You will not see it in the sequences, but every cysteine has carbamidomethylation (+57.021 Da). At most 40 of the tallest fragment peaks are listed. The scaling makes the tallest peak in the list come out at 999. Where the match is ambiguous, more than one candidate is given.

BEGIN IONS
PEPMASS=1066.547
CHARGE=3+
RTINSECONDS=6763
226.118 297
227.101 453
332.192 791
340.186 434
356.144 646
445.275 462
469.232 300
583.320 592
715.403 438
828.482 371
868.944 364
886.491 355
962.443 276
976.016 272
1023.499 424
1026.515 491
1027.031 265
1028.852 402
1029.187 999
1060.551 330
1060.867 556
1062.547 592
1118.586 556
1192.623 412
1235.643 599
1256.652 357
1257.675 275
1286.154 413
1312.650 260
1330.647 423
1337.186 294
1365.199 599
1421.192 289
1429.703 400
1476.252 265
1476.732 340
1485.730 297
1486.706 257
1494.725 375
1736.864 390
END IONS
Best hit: LPEEGTTSFLATTITQNHEQIEQALLNAK
P(correct): 0.90
Modified residues: none
Matched intensity: 66%
Bond coverage: 12 of 28
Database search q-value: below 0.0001
Protein match: N-acetylglucosamine-6-phosphate deacetylase (BATR1942_15410, A0ABM5M1L3)
Position in protein: 87-115
Taxon: Bacillus atrophaeus
Order taken from the database: P2-E3, G5-T6, S8-F9, L10-A11, T13-I14, T15-I21, E22-L25, N27-K29
Peak assignments:
m/z 332.192: y3
m/z 445.275: y4
m/z 886.491: y8
m/z 1736.864: y15
m/z 868.944: y15(2+)
m/z 976.016: y17(2+)
m/z 1026.515: y18(2+)
m/z 1118.586: y20(2+)
m/z 1235.643: y22(2+)
m/z 1286.154: y23(2+)
m/z 1365.199: y25(2+)
m/z 1429.703: y26(2+)
m/z 1028.852: y28(3+)
m/z 340.186: b3
m/z 469.232: b4
m/z 962.443: b9
m/z 1421.192: y26-NH3(2+)
m/z 1485.730: y27-NH3(2+)
m/z 1330.647: b13-H2O
m/z 1060.551: parent-H2O(3+)
m/z 1060.867: parent-NH3(3+)
m/z 227.101: int PE
m/z 356.144: int PEE
m/z 1029.187: y28(3+) iso1

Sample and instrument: organism=Bacillus atrophaeus ATCC 9372. Experimental condition: strain: ATCC 9372; material: spores; extract: SDS-PAGE single band, trypsin digest. Protein cleavage by trypsin. Note that the instrument was Q Exactive HF.